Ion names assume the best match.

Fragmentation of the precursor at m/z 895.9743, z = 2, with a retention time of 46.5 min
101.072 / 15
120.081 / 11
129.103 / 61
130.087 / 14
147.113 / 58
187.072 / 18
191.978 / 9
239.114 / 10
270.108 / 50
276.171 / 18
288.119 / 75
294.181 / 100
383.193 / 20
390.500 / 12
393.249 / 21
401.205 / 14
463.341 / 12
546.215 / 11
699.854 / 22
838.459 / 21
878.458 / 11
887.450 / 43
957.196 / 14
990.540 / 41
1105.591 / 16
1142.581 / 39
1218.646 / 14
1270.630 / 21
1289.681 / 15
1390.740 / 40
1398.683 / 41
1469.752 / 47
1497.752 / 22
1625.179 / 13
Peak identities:
- y1 +K, 147.11
- y2 +F, 294.18
- y3 +V, 393.25
- y8, 990.54
- y9 +D, 1105.59
- y10 +L, 1218.65
- y11 +A, 1289.68
- y12 +T, 1390.74
- y15++ +ATL, 838.46
- b2 +DA, 187.07
- b3 +T, 288.12
- b4 +L, 401.21
- b11, 1142.58
- b12 +Q, 1270.63
- b13 +Q, 1398.68
- b13++, 699.85
- b14 +V, 1497.75
- y1-H2O, 129.10
- y1-NH3, 130.09
- y2-H2O, 276.17
- b3-H2O, 270.11
- b4-H2O, 383.19
- precursor-NH3++, 887.45
- imm. Q, 101.07
- imm. F, 120.08
Best hit: DATLTALDRGQQQVFK - 0.99
Formula: C77H127N23O26; Calculated monoisotopic mass: 1789.9323 Da; Precursor error: +1.0 ppm; Matched intensity: 85%; Backbone bonds with an ion: 13 of 15; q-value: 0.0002; Protein's organism: Homo sapiens; Neutral mass: 1789.934 Da; Stretches of unproven order: R9-Q11

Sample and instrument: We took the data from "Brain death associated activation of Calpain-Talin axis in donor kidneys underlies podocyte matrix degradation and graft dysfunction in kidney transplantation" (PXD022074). The sample is from Homo sapiens. Sample conditions: run type: fraction series; material: kidney cortex biopsy, pooled; fraction: gel slice 14. Proteolytic enzyme: trypsin. The peptides were measured on Q Exactive HF.